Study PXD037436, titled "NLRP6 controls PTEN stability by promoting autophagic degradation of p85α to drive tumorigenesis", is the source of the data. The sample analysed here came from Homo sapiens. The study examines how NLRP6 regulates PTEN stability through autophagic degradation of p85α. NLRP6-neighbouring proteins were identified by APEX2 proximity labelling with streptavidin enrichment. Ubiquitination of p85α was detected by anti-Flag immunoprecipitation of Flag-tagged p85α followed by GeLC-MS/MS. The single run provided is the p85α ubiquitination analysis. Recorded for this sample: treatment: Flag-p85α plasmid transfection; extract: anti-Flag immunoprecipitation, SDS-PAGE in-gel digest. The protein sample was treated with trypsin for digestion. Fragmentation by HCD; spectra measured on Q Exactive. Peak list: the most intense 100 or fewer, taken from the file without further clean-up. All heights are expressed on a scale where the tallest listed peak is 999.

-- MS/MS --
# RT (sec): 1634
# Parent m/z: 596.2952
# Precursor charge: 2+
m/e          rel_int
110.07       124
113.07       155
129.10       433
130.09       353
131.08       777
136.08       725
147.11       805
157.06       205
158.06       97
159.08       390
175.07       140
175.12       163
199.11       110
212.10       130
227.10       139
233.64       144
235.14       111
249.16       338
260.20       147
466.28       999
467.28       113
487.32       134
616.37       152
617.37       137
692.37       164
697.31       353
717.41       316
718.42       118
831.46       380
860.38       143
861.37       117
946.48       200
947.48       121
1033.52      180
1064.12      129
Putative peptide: ASSDNTENLIK
Confidence: 0.99
Formula: C48H82N14O21; Calculated monoisotopic mass: 1190.5779 Da; Mass error: -1.7 ppm; Intensity explained: 52%; Protein's organism: Homo sapiens; Observed mass: 1190.576 Da; Peptide ends: one end was not made by the enzyme; Order not shown by the fragments: A1-S2, N8-L9
Fragment assignments: 129.10 (y1-H2O), 130.09 (y1-NH3), 131.08 (a2), 147.11 (y1), 157.06 (int(SS-H2O)), 159.08 (b2), 175.07 (int(SS)), 260.20 (y2), 487.32 (y4), 616.37 (y5), 717.41 (y6), 718.42 (y6 iso1), 831.46 (y7), 946.48 (y8), 947.48 (y8 iso1), 1033.52 (y9)